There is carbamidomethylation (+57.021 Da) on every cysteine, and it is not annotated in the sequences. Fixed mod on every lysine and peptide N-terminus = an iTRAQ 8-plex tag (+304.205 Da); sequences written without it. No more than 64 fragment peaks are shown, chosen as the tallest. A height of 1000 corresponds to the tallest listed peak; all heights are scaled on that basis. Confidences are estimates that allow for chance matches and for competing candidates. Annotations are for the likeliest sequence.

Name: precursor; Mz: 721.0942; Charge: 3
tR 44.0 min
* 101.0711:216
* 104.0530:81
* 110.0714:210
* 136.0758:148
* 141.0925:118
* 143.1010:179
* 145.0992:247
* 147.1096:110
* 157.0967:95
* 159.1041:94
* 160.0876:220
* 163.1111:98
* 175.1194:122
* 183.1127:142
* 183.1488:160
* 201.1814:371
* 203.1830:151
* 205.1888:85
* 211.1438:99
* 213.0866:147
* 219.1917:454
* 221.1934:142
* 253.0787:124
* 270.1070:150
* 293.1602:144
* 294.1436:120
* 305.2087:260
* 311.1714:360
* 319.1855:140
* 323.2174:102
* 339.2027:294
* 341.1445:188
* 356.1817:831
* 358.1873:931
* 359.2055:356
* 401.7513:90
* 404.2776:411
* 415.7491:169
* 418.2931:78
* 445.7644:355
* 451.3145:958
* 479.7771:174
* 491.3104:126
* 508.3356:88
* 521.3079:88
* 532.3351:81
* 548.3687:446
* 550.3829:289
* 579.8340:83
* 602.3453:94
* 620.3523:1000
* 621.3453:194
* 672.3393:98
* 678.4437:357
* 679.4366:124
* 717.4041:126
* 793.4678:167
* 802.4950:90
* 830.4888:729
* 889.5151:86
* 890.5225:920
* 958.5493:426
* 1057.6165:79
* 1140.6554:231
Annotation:
451.31 → y(1) +K
550.38 → y(2) +V
678.44 → y(4) +GA
793.47 → y(5) +D
890.52 → y(6) +P
445.76 → y(6) 2+
404.28 → b(1) +V
491.31 → b(2) +S
620.35 → b(3) +E
717.40 → b(4) +P
830.49 → b(5) +I
958.55 → b(6) +Q
1057.62 → b(7) +V
602.35 → b(3)-H2O
1140.66 → b(8)-H2O
802.50 → a(5)
270.11 → int PDG
339.20 → int PIQ
341.14 → int PDGA
101.07 → immonium Q
305.21 → cleaved tag
Candidates:
1. VSEPIQVTLPDGAVK, 99%
Elemental formula: C83[13C]14H165N23[15N]2O29
Error: -0.4 ppm
Share of listed intensity explained: 47%
Cleavages seen: 12 of 14
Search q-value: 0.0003
Protein match: threonine--tRNA ligase (C7M84_018032, A0A3R7QDG2)
Location: 57-71
Organism: Penaeus vannamei
Neutral mass: 2160.261 Da

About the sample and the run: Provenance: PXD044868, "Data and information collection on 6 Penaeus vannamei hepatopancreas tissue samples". Sample origin: Penaeus vannamei. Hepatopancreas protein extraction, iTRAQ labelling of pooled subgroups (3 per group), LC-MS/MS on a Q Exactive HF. Conditions of this sample: material: hepatopancreas; treatment: white spot syndrome virus infection; time: 12 h post infection. Digestion: trypsin. Instrument used: Q Exactive HF.